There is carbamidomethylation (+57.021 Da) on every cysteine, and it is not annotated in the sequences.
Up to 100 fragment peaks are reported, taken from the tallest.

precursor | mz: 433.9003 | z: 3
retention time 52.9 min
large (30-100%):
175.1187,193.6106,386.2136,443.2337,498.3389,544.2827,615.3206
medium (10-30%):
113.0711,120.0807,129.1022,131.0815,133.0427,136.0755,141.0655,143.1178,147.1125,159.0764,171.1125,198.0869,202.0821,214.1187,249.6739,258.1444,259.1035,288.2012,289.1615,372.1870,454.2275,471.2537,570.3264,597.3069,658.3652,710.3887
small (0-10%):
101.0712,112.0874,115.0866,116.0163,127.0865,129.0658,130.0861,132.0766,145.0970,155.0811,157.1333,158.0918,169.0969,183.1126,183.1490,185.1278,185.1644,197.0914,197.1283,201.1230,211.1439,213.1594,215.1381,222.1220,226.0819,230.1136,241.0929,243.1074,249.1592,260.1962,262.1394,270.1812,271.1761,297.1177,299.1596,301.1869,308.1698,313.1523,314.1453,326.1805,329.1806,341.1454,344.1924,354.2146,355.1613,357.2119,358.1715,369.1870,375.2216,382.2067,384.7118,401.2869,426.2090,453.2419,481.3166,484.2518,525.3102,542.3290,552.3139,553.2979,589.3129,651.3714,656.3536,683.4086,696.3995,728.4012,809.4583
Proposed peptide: GTGLANQCPIIR 99%
Mods: only the fixed ones | Monoisotopic mass: 1298.6765 Da | Backbone bonds with an ion: 7 of 11 | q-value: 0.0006 | Protein: 33 kDa subunit of oxygen evolving system of photosystem II (AXG93_4295s1910, A0A176WD99) | Taxon: Marchantia polymorpha | Precursor neutral mass: 1298.679 Da | Order not shown by the fragments: G1-T2, G3-L4, A5-Q7
Ion assignments: 498.3389 [y4], 175.1187 [y1], 133.0427 [imm C(cam)], 131.0815 [a2], 159.0764 [b2], 658.3652 [y5], 198.0869 [b3-H2O], 288.2012 [y2], 249.6739 [y4(2+)], 141.0655 [b2-H2O], 401.2869 [y3], 101.0712 [imm Q], 158.0918 [y1-NH3], 382.2067 [b5-H2O], 271.1761 [y2-NH3], 301.1869 [a4], 314.1453 [internal-ANQ], 112.0874 [imm R-NH3], 329.1806 [b4], 481.3166 [y4-NH3]

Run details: Sample: Marchantia polymorpha. Recorded for this sample: run type: fraction series; material: thallus with rhizoids; pooled conditions: Tak-1, Tak-2, Mpfer-1, Mpmri-1; extract: strong cation exchange fractionation; fraction: SCX fraction 6. The digest was prepared with trypsin. Setup: Q Exactive Plus, HCD.